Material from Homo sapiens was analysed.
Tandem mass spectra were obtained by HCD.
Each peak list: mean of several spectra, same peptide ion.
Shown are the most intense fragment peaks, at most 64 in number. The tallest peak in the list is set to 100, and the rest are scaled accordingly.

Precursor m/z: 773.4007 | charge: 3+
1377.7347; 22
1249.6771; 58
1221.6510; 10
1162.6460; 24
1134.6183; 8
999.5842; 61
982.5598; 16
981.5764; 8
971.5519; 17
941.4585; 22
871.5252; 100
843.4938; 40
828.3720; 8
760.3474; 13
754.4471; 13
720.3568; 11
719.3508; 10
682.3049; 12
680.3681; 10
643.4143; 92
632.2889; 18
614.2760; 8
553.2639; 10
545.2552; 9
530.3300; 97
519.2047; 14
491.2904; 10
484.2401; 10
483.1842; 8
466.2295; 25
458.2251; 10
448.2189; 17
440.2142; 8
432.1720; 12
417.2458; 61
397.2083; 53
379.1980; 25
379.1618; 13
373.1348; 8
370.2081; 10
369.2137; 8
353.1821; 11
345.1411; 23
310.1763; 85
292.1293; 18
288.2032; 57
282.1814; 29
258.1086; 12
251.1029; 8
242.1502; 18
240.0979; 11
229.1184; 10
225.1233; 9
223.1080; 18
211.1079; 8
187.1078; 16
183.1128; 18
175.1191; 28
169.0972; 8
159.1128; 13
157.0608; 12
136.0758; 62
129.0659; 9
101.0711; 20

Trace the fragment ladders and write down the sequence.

Precursor: m/z 773.4007; charge: 3+; neutral mass: 2317.180 Da.

y series, read from the C-terminus, beginning at water plus a proton (19.018):
y1 175.1191: +156.1013 = R
y2 288.2032: +113.0841 = L/I
y3 417.2458: +129.0426 = E
y4 530.3300: +113.0842 = L/I
y5 643.4143: +113.0843 = L/I
y7 871.5252: +228.1109 = a gap consistent with D + L/I, or E + V, or M + P
y8 999.5842: +128.0590 = Q
y9 1162.6460: +163.0618 = Y
y10 1249.6771: +87.0311 = S
y11 1377.7347: +128.0576 = Q
Gap from the last y ion to MH+: 940.45 = unidentified residues

In the b series, reading runs from the N-terminus and begins at a proton (1.007):
b ion 211.1079: +210.1006 = unidentified residues
b ion 310.1763: +99.0684 = V
b ion 397.2083: +87.0320 = S
b ion 484.2401: +87.0318 = S
b ion 828.3720: +344.1319 = unidentified residues
b ion 941.4585: +113.0865 = L/I

Result: [210.1006]VSS[344.1319]LQSYQ[228.1109]LLELR, incomplete where a mass is shown. Each L may be isoleucine.

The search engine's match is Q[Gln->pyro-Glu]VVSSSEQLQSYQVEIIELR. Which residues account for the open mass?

The gap of 210.1006 is Q[Gln->pyro-Glu]V, calculated 210.100.
The gap of 344.1319 is SEQ, calculated 344.133.
The gap of 228.1109 is VE, calculated 228.111.
The whole peptide comes to 2317.180 Da, against 2317.180 measured.

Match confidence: confident
Assignments:
  101.0711 immonium Q
  136.0758 immonium Y
  159.1128 VS-CO internal
  169.0972 VS-H2O internal
  175.1191 y1
  183.1128 a2
  187.1078 VS internal
  211.1079 b2
  223.1080 SY-CO internal
  229.1184 VE internal
  240.0979 EQ-H2O internal
  242.1502 QL internal
  251.1029 SY internal
  258.1086 EQ internal
  282.1814 a3
  288.2032 y2
  292.1293 YQ internal
  310.1763 b3
  345.1411 SEQ internal
  369.2137 a4
  370.2081 QLQ internal
  379.1618 QSY internal
  379.1980 b4-H2O
  397.2083 b4
  417.2458 y3
  432.1720 SSEQ internal
  458.2251 SEQL internal
  466.2295 b5-H2O
  484.2401 b5
  491.2904 y8-H2O^2
  530.3300 y4
  553.2639 b6-H2O
  643.4143 y5
  680.3681 y11-H2O^2
  682.3049 b7-H2O
  754.4471 y6-H2O
  828.3720 b8
  871.5252 y7
  941.4585 b9
  981.5764 y8-H2O
  982.5598 y8-NH3
  999.5842 y8
  1162.6460 y9
  1249.6771 y10
  1377.7347 y11